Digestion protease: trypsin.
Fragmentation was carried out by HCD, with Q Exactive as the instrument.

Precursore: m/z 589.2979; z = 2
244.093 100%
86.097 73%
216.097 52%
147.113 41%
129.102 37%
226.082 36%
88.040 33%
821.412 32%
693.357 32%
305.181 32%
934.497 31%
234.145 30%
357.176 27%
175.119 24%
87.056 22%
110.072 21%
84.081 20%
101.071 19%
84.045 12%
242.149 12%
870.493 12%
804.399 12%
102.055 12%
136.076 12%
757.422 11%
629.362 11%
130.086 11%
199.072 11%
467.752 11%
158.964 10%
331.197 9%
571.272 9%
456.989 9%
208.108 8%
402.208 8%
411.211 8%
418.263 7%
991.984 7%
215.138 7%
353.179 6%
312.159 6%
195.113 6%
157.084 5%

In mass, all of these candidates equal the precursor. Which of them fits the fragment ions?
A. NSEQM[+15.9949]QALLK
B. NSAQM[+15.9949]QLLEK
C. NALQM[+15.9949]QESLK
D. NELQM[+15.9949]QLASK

D. Matched b and y ion counts: 1 for A, 1 for B, 1 for C and 11 for D.

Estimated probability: 99%
Labelled peaks: 84.045 E-H2O immonium | 84.081 K-NH3 immonium | 86.097 L/I immonium | 87.056 a1 | 101.071 Q immonium | 102.055 E immonium | 129.102 y1-H2O | 130.086 y1-NH3 | 147.113 y1 | 216.097 a2 | 226.082 b2-H2O | 234.145 y2 | 242.149 internal LQ | 244.093 b2 | 305.181 y3 | 357.176 b3 | 402.208 y7-H2O^2 | 411.211 y7^2 | 418.263 y4 | 467.752 y8^2 | 629.362 y6-CH4SO | 693.357 y6 | 757.422 y7-CH4SO | 804.399 y7-NH3 | 821.412 y7 | 934.497 y8